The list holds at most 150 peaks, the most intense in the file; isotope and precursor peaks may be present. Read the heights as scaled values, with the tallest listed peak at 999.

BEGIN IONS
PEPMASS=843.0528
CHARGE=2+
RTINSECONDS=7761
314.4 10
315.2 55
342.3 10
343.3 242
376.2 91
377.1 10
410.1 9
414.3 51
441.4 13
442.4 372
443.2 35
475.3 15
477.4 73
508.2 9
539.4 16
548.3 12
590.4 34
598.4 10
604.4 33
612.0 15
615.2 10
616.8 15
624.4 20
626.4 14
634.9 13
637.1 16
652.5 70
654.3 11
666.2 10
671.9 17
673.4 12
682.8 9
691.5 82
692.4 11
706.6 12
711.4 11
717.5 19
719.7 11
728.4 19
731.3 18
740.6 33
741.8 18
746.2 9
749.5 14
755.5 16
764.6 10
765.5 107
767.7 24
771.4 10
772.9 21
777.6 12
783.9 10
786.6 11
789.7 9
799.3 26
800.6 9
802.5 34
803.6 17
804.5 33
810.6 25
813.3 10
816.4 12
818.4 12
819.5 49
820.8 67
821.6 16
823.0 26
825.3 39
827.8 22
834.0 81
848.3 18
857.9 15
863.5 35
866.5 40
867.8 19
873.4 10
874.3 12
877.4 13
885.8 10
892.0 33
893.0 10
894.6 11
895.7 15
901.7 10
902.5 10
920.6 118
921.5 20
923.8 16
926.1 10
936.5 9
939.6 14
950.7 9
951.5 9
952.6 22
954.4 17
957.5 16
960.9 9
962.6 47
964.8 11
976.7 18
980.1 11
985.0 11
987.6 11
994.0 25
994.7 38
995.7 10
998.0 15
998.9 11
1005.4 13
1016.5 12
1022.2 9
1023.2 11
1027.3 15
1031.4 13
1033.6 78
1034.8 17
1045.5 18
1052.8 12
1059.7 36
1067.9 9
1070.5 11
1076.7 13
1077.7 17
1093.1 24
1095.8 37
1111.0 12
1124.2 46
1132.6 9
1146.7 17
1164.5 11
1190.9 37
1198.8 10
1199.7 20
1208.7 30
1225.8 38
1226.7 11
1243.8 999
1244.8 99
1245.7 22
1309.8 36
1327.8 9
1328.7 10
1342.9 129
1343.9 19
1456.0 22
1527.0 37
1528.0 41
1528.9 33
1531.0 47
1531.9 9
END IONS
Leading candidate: [TMT6plex]-LVPILTQTLTK[TMT6plex]
Conf.: high
Modified residues: a TMT 6/10/11-plex tag on the N-terminus and a TMT 6/10/11-plex tag on K11; Calculated monoisotopic mass: 1684.0904 Da; Mass error: +0.4 ppm; Bonds covered: 9 of 10; Organism: Homo sapiens; Stretches of unproven order: P3-I4
Annotation:
315.2 → a1
343.3 → b1
376.2 → y1
377.1 → y1+i
414.3 → a2
442.4 → b2
443.2 → b2+i
477.4 → y2
590.4 → y3
652.5 → b4
691.5 → y4
692.4 → y4+i
765.5 → b5
802.5 → y5-NH3
803.6 → y5-NH3+i
819.5 → y5
834.0 → prec-H2O²⁺
866.5 → b6
920.6 → y6
921.5 → y6+i
994.7 → b7
995.7 → b7+i
1033.6 → y7
1034.8 → y7+i
1095.8 → b8
1190.9 → b9-H2O
1208.7 → b9
1225.8 → y9-H2O
1243.8 → y9
1244.8 → y9+i
1309.8 → b10
1342.9 → y10
1343.9 → y10+i

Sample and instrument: Sample organism: Homo sapiens. Experimental condition: fraction: 18. Digest: trypsin. Fragment spectra were generated by CID and measured on Orbitrap Fusion Lumos. Low-resolution MS/MS; allow 0.5 m/z on fragment masses.